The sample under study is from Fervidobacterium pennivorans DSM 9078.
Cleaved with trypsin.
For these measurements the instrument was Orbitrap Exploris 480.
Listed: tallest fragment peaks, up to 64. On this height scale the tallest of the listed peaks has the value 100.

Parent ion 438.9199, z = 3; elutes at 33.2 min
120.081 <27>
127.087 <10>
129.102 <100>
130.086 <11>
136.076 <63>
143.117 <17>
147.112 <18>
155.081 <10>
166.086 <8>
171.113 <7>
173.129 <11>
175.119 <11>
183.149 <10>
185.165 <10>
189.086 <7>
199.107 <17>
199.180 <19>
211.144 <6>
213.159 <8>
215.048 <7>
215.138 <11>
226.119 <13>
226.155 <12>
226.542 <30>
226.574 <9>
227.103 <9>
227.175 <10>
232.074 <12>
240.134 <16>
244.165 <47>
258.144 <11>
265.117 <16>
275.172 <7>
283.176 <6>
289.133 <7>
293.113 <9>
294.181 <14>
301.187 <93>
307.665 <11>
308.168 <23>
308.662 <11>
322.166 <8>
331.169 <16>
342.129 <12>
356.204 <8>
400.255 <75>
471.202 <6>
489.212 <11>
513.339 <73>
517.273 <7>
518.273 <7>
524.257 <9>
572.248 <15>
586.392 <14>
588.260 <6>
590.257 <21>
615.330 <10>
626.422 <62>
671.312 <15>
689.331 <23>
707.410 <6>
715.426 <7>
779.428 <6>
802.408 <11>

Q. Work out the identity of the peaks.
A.
147.112  y1
244.165  y2
301.187  y3
400.255  y4
513.339  y5
626.422  y6
232.074  b2
489.212  b4
590.257  b5
689.331  b6
802.408  b7
129.102  y1-H2O
130.086  y1-NH3
226.155  y2-H2O
283.176  y3-H2O
471.202  b4-H2O
572.248  b5-H2O
671.312  b6-H2O
127.087  int. GP-CO
155.081  int. GP
185.165  int. VI-CO
199.180  int. II-CO
213.159  int. VI
227.175  int. II
240.134  int. KE-H2O
258.144  int. KE
289.133  int. C[Carbamidomethyl]K

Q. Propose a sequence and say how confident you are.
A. AC[Carbamidomethyl]KETVIIVGPK
Posterior probability: 99%

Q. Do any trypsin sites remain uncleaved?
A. 1, located after K3.

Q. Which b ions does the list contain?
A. b2, b4, b5, b6 and b7.

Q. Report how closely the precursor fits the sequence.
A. Calculation gives m/z 438.9198, hence an error of +0.1 ppm.